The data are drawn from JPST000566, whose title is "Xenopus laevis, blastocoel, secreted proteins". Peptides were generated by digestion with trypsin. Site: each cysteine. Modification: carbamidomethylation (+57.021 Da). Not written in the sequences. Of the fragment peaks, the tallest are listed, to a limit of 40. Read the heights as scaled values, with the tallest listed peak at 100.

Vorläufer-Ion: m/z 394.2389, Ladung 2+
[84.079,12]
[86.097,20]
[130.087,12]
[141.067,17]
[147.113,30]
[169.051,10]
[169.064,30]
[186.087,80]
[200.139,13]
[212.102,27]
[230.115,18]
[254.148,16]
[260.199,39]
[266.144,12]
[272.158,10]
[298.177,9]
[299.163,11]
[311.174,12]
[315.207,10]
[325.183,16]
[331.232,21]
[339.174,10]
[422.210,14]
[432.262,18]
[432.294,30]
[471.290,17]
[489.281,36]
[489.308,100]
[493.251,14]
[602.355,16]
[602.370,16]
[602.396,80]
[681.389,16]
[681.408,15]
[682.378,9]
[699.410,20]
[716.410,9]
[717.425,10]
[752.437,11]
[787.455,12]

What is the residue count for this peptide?
Residue count: 8.

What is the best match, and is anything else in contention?
ANLGTALK, very strong, 99%

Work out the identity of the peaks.
84.079 imm(K-NH3) | 86.097 imm(L/I) | 130.087 y1-NH3 | 147.113 y1 | 169.064 b2-NH3 | 186.087 b2 | 212.102 int. GTA-H2O | 230.115 int. GTA | 254.148 int. LGT-H2O | 260.199 y2 | 272.158 int. LGT | 299.163 b3 | 331.232 y3 | 339.174 b4-NH3 | 432.294 y4 | 471.290 y5-H2O | 489.308 y5 | 602.396 y6 | 699.410 y7-NH3 | 716.410 y7

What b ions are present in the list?
b2 and b3.